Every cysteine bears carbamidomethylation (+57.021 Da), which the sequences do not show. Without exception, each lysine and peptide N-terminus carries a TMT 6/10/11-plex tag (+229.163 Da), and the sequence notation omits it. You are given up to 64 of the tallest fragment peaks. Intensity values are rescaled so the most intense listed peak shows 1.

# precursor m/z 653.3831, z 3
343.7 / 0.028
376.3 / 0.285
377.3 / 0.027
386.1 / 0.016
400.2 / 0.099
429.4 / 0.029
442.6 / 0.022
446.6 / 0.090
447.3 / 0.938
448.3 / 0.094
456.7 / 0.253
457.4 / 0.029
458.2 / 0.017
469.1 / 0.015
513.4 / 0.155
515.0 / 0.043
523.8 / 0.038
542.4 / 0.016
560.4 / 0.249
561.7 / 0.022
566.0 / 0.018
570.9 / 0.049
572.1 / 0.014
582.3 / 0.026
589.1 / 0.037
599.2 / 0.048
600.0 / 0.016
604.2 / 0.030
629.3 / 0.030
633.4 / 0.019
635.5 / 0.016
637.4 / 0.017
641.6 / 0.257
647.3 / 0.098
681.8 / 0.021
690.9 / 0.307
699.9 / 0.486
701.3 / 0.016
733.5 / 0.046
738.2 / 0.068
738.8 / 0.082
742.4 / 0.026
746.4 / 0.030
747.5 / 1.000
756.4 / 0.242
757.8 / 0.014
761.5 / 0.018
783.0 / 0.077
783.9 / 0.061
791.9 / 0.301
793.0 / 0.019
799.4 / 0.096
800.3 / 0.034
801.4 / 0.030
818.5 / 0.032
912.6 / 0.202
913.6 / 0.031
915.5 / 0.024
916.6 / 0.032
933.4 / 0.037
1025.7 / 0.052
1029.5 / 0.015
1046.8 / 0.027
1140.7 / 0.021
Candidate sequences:
1) ASSGGPLILDGNSIAK (confidence 0.99)
Modifications: only the fixed ones
Formula: C80[13C]8H150N20[15N]2O27
Error: +1.3 ppm
Intensity explained: 79%
Backbone bonds with an ion: 8 of 15
Protein match: Bifunctional protein FolD 2 (PAPYR_3253, A0ABQ8USU7)
Position in protein: 8-23
Protein's organism: Paratrimastix pyriformis
Neutral mass: 1957.127 Da
Cleavage: one end was not made by the enzyme
Stretches of unproven order: A1-S3, G4-L7, G11-S13
Fragment assignments:
y1 376.3
y1 M+1 377.3
b7++ 400.2
y2-H2O 429.4
y2 447.3
y2 M+1 448.3
b8++ 456.7
b9++ 513.4
y8++ 523.8
y3 560.4
b10++ 570.9
b13-H2O++ 690.9
b13++ 699.9
y13++ 742.4
b14-H2O++ 747.5
b14++ 756.4
b15-H2O++ 783.0
b15++ 791.9
b7 799.4
b7 M+1 800.3
y6 818.5
b8 912.6
b8 M+1 913.6
y7-H2O 915.5
y7-NH3 916.6
y7 933.4
b9 1025.7
b10 1140.7

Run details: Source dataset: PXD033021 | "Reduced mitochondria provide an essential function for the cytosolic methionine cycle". The sample was sourced from Paratrimastix pyriformis. Sample conditions: material: cells; tmt channels: differential centrifugation subcellular fractions (LOPIT). The protein sample was treated with trypsin for digestion. Spectra were recorded on Orbitrap Fusion using CID fragmentation. Low-resolution MS/MS; allow 0.5 m/z on fragment masses.